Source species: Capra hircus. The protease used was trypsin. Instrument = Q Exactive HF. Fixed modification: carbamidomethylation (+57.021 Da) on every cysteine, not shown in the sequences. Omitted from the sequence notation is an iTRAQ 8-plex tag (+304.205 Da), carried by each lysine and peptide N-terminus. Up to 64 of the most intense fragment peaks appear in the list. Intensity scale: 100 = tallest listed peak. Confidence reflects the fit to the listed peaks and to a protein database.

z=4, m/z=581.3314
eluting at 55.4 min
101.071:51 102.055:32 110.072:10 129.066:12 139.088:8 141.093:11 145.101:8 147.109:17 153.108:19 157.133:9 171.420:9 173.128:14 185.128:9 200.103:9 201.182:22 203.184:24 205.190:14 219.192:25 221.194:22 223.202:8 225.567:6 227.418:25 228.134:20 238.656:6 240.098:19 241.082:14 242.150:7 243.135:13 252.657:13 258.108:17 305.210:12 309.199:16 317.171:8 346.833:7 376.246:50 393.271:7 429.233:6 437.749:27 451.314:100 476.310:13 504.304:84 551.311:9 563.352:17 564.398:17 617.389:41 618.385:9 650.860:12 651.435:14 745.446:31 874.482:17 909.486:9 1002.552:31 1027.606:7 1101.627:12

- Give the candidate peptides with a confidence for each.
  AQLQEQVQALEESLK (confidence 0.99)

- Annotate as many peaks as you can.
  101.071 = imm Q, 102.055 = imm E, 305.210 = intact tag, 376.246 = b1+, 451.314 = y1+, 476.310 = a2+, 504.304 = b2+, 564.398 = y2+, 617.389 = b3+, 651.435 = y3+, 745.446 = b4+, 874.482 = b5+, 1002.552 = b6+, 1101.627 = b7+